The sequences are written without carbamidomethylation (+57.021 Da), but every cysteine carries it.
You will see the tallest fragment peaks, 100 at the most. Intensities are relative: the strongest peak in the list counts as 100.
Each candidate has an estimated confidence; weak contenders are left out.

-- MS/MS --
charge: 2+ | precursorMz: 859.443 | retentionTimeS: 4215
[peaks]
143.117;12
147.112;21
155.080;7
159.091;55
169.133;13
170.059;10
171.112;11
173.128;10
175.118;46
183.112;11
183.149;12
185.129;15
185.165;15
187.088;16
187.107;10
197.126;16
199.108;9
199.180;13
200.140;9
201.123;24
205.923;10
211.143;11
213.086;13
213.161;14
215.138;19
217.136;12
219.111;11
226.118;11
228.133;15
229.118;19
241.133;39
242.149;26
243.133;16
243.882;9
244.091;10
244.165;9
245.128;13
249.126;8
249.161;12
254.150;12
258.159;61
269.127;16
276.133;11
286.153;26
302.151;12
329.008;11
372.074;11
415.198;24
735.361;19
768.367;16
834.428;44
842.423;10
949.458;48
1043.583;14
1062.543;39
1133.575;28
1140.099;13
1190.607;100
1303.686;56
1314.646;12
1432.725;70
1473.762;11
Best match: WVELGALDVMQMLGR
Chance of being right: 99%
Mods: none; Calculated monoisotopic mass: 1716.8691 Da; Intensity explained: 60%
What each peak is: internal LG-CO = 143.117, Imm-W = 159.091, internal LG = 171.112, y1 = 175.118, internal AL = 185.129, internal VE-CO = 201.123, internal EL-CO = 215.138, internal VE = 229.118, internal LGA = 242.149, internal EL = 243.133, a2 = 258.159, b2 = 286.153, internal MLG = 302.151, b3 = 415.198, y6 = 735.361, y7 = 834.428, y8 = 949.458, y9 = 1062.543, y10 = 1133.575, y11 = 1190.607, y12 = 1303.686, y13 = 1432.725

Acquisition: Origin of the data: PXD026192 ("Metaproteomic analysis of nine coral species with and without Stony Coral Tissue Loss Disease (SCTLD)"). Sample conditions: organism: Dichocoenia stokesii; material: coral nubbin (tissue with skeleton). The proteins underwent trypsin digestion. The experiment used Orbitrap Fusion Lumos as its mass spectrometer.